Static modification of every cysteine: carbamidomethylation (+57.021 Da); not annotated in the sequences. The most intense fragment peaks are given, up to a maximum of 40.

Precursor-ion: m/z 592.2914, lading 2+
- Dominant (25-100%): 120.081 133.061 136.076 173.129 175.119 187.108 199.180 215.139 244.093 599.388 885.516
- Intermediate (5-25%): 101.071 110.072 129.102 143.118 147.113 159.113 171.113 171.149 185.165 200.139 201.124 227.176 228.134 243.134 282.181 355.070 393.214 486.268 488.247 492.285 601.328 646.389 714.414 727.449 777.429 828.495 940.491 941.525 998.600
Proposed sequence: DQYMASSLLR
Chance of being right: 90%
Could also be: n/a
Monoisotopic mass: 1182.5703 Da | Error: -1.7 ppm | Matched intensity: 20% | Observed mass: 1182.568 Da | Order not fixed by the main ion series: D1-Q2, A5-L9
Ions assigned: 175.119 [y1]; 646.389 [y6]; 777.429 [y7]; 940.491 [y8]; 244.093 [b2]; 101.071 [Imm-Q]; 136.076 [Imm-Y]

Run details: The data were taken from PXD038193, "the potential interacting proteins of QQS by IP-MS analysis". The sample was prepared from Arabidopsis thaliana. Experimental condition: material: anthers; time: flower stage 12-15; genotype: QQS overexpression (35S:QQS-Flag); extract: anti-FLAG immunoprecipitation. The digestion used trypsin. Instrument: LTQ; fragmentation: HCD.